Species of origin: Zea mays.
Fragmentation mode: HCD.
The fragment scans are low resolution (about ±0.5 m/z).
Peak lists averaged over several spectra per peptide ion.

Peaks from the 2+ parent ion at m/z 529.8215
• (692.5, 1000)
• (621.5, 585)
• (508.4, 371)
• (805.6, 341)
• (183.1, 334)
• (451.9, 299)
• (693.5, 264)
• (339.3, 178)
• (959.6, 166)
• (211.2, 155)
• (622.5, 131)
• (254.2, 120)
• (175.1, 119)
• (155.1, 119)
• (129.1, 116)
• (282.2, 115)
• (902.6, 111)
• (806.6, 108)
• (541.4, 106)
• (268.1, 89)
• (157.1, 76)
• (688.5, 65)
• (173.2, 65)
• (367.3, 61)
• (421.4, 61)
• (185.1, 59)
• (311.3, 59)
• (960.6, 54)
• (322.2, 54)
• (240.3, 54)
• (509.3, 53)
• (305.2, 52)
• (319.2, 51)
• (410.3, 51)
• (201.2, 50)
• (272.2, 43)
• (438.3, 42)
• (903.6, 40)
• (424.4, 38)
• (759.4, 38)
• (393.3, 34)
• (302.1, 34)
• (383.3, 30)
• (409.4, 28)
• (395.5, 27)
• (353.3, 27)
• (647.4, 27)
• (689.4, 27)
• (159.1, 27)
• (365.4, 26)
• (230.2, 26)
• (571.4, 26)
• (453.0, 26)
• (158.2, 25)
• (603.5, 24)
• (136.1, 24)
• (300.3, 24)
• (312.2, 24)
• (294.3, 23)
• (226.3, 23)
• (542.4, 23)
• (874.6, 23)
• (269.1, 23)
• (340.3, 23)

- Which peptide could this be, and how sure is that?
  VGPLALSVFR
Match confidence: very strong

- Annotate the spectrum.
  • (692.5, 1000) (y6)
• (621.5, 585) (y5)
• (508.4, 371) (y4)
• (805.6, 341) (y7)
• (183.1, 334) (n/a)
• (451.9, 299) (y8^2+)
• (693.5, 264) (y6 iso1)
• (339.3, 178) (a4)
• (959.6, 166) (y9)
• (211.2, 155) (n/a)
• (622.5, 131) (y5 iso1)
• (254.2, 120) (b3)
• (175.1, 119) (y1)
• (155.1, 119) (n/a)
• (129.1, 116) (a2)
• (282.2, 115) (n/a)
• (902.6, 111) (y8)
• (806.6, 108) (y7 iso1)
• (541.4, 106) (n/a)
• (268.1, 89) (n/a)
• (157.1, 76) (b2)
• (688.5, 65) (n/a)
• (173.2, 65) (n/a)
• (367.3, 61) (b4)
• (421.4, 61) (y3)
• (185.1, 59) (n/a)
• (311.3, 59) (y5^2+)
• (960.6, 54) (y9 iso1)
• (322.2, 54) (y2)
• (240.3, 54) (n/a)
• (509.3, 53) (y4 iso1)
• (305.2, 52) (y2-NH3)
• (319.2, 51) (n/a)
• (410.3, 51) (a5)
• (201.2, 50) (n/a)
• (272.2, 43) (n/a)
• (438.3, 42) (b5)
• (903.6, 40) (y8 iso1)
• (424.4, 38) (n/a)
• (759.4, 38) (n/a)
• (393.3, 34) (n/a)
• (302.1, 34) (n/a)
• (383.3, 30) (n/a)
• (409.4, 28) (n/a)
• (395.5, 27) (n/a)
• (353.3, 27) (n/a)
• (647.4, 27) (n/a)
• (689.4, 27) (n/a)
• (159.1, 27) (n/a)
• (365.4, 26) (n/a)
• (230.2, 26) (n/a)
• (571.4, 26) (n/a)
• (453.0, 26) (n/a)
• (158.2, 25) (n/a)
• (603.5, 24) (y5-H2O)
• (136.1, 24) (n/a)
• (300.3, 24) (n/a)
• (312.2, 24) (n/a)
• (294.3, 23) (n/a)
• (226.3, 23) (a3)
• (542.4, 23) (n/a)
• (874.6, 23) (n/a)
• (269.1, 23) (n/a)
• (340.3, 23) (n/a)

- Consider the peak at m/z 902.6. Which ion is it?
  The ion y8 accounts for m/z 902.6: the last 8 residues (PLALSVFR), charge 1+.